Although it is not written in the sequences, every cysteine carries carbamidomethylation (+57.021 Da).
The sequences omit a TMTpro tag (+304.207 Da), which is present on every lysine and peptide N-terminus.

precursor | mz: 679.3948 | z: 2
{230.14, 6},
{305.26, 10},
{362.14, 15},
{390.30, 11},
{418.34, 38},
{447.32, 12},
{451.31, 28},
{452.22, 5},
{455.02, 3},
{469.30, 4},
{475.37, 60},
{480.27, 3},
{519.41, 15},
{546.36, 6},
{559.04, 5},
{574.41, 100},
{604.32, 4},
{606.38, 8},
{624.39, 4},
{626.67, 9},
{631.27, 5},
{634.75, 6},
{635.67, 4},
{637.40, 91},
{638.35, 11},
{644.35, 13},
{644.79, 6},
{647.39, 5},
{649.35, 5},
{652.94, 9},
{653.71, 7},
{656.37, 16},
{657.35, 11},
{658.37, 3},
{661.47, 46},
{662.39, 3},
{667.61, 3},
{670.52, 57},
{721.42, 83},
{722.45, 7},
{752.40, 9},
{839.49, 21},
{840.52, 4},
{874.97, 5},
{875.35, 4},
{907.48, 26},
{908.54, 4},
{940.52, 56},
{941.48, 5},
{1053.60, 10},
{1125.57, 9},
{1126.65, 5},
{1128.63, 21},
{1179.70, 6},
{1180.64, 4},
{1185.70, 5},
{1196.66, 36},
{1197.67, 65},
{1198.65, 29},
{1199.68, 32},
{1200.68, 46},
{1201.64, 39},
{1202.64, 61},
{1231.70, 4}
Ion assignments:
637.40: y3
721.42: b4
940.52: y6
451.31: y1
907.48: b6
390.30: a1
752.40: y4
606.38: b3
Hits:
1. LTSDGEK [95%]
Modifications: only the fixed ones; Elemental formula: C46[13C]14H102N10[15N]4O20; Monoisotopic mass: 1356.7746 Da; Precursor error: +0.3 ppm; Bond coverage: 4 of 6; Species: Streptomyces formicae; Order not fixed by the main ion series: T2-S3, G5-E6

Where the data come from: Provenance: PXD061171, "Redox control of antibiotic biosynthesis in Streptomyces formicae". Sample organism: Streptomyces formicae. Conditions of this sample: material: whole-cell biomass; medium: SFM agar; time: 5 days growth. The sample was digested using trypsin. Tandem mass spectra were obtained on Orbitrap Eclipse by means of CID fragmentation.